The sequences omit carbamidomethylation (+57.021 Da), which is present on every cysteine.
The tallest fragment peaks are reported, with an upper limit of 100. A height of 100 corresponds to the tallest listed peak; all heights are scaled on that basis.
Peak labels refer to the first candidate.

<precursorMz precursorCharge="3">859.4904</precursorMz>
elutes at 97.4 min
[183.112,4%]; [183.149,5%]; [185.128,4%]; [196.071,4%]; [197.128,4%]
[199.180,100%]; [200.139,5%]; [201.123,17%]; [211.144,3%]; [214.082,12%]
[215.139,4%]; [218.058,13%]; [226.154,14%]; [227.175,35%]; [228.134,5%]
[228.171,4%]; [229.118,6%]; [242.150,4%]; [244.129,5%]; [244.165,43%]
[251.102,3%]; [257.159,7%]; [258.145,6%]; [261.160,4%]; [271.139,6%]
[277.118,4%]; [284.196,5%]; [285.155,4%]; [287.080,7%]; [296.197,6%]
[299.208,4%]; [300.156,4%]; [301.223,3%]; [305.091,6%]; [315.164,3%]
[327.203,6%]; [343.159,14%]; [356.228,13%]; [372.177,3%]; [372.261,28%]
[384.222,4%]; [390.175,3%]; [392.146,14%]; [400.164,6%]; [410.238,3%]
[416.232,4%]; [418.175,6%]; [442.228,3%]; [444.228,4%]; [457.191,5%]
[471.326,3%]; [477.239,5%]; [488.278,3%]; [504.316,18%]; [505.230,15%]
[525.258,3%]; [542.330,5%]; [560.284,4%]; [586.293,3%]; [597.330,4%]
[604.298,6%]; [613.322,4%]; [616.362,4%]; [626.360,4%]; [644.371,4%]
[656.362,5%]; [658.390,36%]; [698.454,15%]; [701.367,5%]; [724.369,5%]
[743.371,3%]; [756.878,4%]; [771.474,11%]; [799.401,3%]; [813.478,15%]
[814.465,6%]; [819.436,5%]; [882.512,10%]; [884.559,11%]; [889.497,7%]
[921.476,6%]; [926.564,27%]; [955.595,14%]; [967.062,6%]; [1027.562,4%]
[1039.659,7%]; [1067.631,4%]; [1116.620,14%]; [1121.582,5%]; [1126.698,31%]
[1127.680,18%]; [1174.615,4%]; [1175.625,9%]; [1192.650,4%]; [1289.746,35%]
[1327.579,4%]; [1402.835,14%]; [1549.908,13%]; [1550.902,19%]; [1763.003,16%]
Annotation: 183.112 is internal SI-18 | 199.180 is a2 | 200.139 is internal NL-28 | 201.123 is internal SI | 218.058 is internal GC | 226.154 is y2-18 | 227.175 is b2 | 228.134 is internal NL | 228.171 is internal VK | 229.118 is internal ID | 244.165 is y2 | 251.102 is internal YS | 258.145 is internal SIG | 261.160 is internal FL | 284.196 is b3 | 285.155 is internal GIGG | 287.080 is internal GCS-18 | 305.091 is internal GCS | 327.203 is internal NLV | 343.159 is internal IDN | 372.261 is y3 | 416.232 is a4 | 418.175 is internal IGCS | 442.228 is internal DNLV | 444.228 is b4 | 471.326 is y4 | 698.454 is y6 | 701.367 is b7 | 813.478 is y7 | 814.465 is b8 | 926.564 is y8 | 967.062 is y18(2+) | 1027.562 is b11 | 1039.659 is y9 | 1126.698 is y10 | 1174.615 is b12 | 1175.625 is y22(2+) | 1289.746 is y11 | 1402.835 is y12 | 1549.908 is y13 | 1550.902 is y13+i | 1763.003 is y16
Possible sequences:
1. LIGCSIGIGGVFLYSIIDNLVKPK (0.99)
PTMs: only the fixed ones | Elemental formula: C120H198N28O32S | Mass error: +1.8 ppm | Intensity explained: 60% | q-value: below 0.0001 | Observed mass: 2575.449 Da | Stretches of unproven order: S5-I6, G9-V11, N19-L20, P23-K24

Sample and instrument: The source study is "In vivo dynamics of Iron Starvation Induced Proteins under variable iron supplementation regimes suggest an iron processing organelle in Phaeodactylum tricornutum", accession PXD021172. The biological source of the sample is Phaeodactylum tricornutum. Recorded for this sample: material: cells. Peptides were produced with trypsin as the protease. The spectra were recorded on Q Exactive Plus.